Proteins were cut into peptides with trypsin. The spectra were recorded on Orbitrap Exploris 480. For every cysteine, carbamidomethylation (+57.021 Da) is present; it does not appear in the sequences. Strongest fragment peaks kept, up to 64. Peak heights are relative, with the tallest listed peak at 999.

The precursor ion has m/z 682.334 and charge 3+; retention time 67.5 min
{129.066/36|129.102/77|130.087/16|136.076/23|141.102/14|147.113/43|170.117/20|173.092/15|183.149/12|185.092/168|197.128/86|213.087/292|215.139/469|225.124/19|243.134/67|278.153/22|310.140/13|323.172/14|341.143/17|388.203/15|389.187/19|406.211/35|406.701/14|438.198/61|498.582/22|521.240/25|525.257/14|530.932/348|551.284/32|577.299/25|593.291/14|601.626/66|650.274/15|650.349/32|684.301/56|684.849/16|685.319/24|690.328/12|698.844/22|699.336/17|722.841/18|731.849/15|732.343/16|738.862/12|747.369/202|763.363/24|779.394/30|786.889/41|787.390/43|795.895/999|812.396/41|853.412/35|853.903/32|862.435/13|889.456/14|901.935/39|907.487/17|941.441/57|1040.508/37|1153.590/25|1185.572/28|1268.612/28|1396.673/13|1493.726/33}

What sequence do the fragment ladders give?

The 3+ precursor at m/z 682.334 corresponds to a neutral mass of 2043.980 Da.

y ladder (C-terminus first), start = water + proton (19.018):
y1 147.113: +128.095 = K
y2 278.153: +131.040 = M
y3 406.211: +128.058 = Q
y4 521.240: +115.029 = D
y5 684.301: +163.061 = Y
y6 812.396: +128.095 = K
y7 941.441: +129.045 = E
y8 1040.508: +99.067 = V
y9 1153.590: +113.082 = L/I
y10 1268.612: +115.022 = D
y11 1396.673: +128.061 = Q
y12 1493.726: +97.053 = P
Remainder from the last y ion to MH+: 551.26 = an unread stretch

The steps fix [551.26 Da]PQDLVEKYDQMK, where a mass stands for residues that they leave open. Leu and Ile weigh the same, so both are written L.

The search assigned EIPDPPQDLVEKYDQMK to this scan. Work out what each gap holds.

551.26 Da is EIPDP, whose residues add up to 551.259.
Its calculated mass is 2043.982 Da, and the precursor gives 2043.980.

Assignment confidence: firm
Peak assignments: 129.102 y1-H2O; 130.087 y1-NH3; 136.076 imm Y; 147.113 y1; 185.092 internal PD-CO; 213.087 internal PD; 215.139 a2; 225.124 b2-H2O; 243.134 b2; 278.153 y2; 310.140 internal PDP; 323.172 internal PPQ; 341.143 internal PQD; 388.203 y3-H2O; 389.187 y3-NH3; 406.211 y3; 406.701 y6^2; 438.198 internal DPPQ; 521.240 y4; 551.284 internal PPQDL; 577.299 y9^2; 601.626 y15^3; 650.274 internal PDPPQD; 650.349 internal PPQDLV; 684.301 y5; 690.328 y11-NH3^2; 698.844 y11^2; 738.862 y12-NH3^2; 747.369 y12^2; 786.889 y13-H2O^2; 787.390 y13-H2O^2 isotope; 795.895 y13^2; 812.396 y6; 853.412 y14^2; 901.935 y15^2; 941.441 y7; 1040.508 y8; 1153.590 y9; 1268.612 y10; 1396.673 y11; 1493.726 y12